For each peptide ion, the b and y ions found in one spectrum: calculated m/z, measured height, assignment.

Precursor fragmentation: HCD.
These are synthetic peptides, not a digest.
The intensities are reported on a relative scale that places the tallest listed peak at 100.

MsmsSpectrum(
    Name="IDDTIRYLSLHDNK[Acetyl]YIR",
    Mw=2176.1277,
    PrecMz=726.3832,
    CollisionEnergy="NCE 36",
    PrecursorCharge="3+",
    masses=[175.119, 229.118, 288.203, 451.266, 494.254, 621.372, 714.378, 735.415, 850.442, 863.942, 866.978, 917.502, 975.016, 987.501, 990.525, 1032.529, 1077.557, 1100.585, 1187.617, 1190.642],
    heights=[25.0, 7.0, 5.0, 13.0, 53.0, 13.0, 16.0, 67.0, 100.0, 5.0, 5.0, 24.0, 33.0, 41.0, 7.0, 81.0, 33.0, 5.0, 6.0, 35.0],
    ion=["y1", "b2", "y2", "y3", "y7++", "y4", "b6", "y5", "y6", "b14++", "y13++", "y14++", "y15++", "y7", "b8", "y16++", "b9", "y8", "y9", "b10"]
)

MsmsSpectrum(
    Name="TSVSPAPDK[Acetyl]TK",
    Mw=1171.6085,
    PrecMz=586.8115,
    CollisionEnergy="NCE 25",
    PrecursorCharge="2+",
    masses=[147.113, 189.087, 248.160, 288.155, 375.187, 399.721, 418.266, 443.237, 492.772, 536.288, 543.277, 630.346, 701.383, 798.436, 885.468, 925.463, 984.536],
    heights=[2.0, 12.0, 2.0, 12.0, 34.0, 27.0, 2.0, 32.0, 6.0, 1.0, 4.0, 18.0, 7.0, 100.0, 78.0, 1.0, 8.0],
    ion=["y1", "b2", "y2", "b3", "b4", "y7++", "y3", "y8++", "y9++", "y10++", "b6", "y5", "y6", "y7", "y8", "b9", "y9"]
)

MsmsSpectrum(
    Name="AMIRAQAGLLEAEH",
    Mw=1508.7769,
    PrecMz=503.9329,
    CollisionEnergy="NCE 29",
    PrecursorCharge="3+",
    masses=[156.077, 203.085, 285.119, 299.645, 316.169, 336.187, 356.156, 371.705, 400.216, 485.199, 543.307, 597.815, 598.283, 654.357, 671.366, 711.367, 719.877, 742.403, 768.389, 799.424, 839.426, 912.508],
    heights=[100.0, 8.0, 9.0, 9.0, 2.0, 6.0, 17.0, 2.0, 4.0, 24.0, 2.0, 9.0, 31.0, 43.0, 9.0, 6.0, 9.0, 4.0, 7.0, 35.0, 3.0, 16.0],
    ion=["y1", "b2", "y2", "y5++", "b3", "b6++", "y3", "b7++", "b8++", "y4", "b5", "y11++", "y5", "y12++", "b6", "y6", "y13++", "b7", "y7", "b8", "y8", "b9"]
)

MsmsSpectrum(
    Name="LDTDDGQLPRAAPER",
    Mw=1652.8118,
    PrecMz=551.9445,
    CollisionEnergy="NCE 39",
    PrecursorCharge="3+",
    masses=[175.119, 229.118, 398.725, 401.214, 455.267, 472.251, 543.289, 547.807, 605.320, 662.834, 713.358, 770.871],
    heights=[59.0, 21.0, 13.0, 11.0, 9.0, 7.0, 8.0, 100.0, 56.0, 24.0, 45.0, 38.0],
    ion=["y1", "b2", "y7++", "y3", "y8++", "y4", "y5", "y10++", "y11++", "y12++", "y13++", "y14++"]
)

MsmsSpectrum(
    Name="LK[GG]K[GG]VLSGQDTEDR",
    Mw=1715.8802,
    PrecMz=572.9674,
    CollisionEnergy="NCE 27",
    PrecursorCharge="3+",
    masses=[175.119, 290.146, 349.221, 356.229, 382.164, 405.763, 419.188, 449.279, 454.191, 477.790, 510.733, 520.236, 541.819, 598.367, 599.333, 635.263, 681.336, 697.436, 763.322, 802.405, 810.520, 820.343, 897.552, 907.375, 1020.459],
    heights=[13.0, 11.0, 4.0, 12.0, 11.0, 15.0, 12.0, 14.0, 8.0, 7.0, 13.0, 32.0, 13.0, 11.0, 11.0, 64.0, 30.0, 34.0, 18.0, 24.0, 21.0, 60.0, 10.0, 100.0, 17.0],
    ion=["y1", "y2", "b4++", "b2", "y6++", "b5++", "y3", "b6++", "y8++", "b7++", "y9++", "y4", "b8++", "b3", "b9++", "y5", "y11++", "b4", "y6", "y12++", "b5", "y7", "b6", "y8", "y9"]
)